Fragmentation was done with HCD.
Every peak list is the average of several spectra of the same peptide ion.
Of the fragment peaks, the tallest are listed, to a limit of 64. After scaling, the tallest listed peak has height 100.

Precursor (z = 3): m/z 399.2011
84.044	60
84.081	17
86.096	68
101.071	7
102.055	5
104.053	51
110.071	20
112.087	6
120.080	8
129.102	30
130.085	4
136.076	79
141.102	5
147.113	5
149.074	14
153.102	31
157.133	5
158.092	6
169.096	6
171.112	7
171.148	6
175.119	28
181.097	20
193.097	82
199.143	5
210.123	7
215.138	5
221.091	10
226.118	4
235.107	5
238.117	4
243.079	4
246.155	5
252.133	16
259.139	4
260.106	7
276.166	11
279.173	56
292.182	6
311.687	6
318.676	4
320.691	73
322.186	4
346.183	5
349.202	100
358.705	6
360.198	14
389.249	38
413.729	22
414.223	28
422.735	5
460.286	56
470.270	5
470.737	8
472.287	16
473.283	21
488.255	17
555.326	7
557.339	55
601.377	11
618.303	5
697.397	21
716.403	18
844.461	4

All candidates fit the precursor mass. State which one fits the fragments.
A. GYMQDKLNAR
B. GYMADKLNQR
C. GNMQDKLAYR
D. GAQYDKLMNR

Option A. Matches (b and y ions) = 11 for A, 5 for B, 1 for C and 1 for D.

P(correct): 99%
Peak annotations: 84.04 imm. Q-NH3, 84.08 imm. K-NH3, 86.10 imm. L/I, 101.07 imm. Q, 104.05 imm. M, 112.09 imm. R-NH3, 136.08 imm. Y, 158.09 y1-NH3, 175.12 y1, 193.10 a2, 221.09 b2, 246.16 y2, 358.71 y6++, 360.20 y3, 413.73 y7-H2O++, 414.22 y7-NH3++, 422.74 y7++, 473.28 y4, 488.26 y8++, 601.38 y5, 716.40 y6, 844.46 y7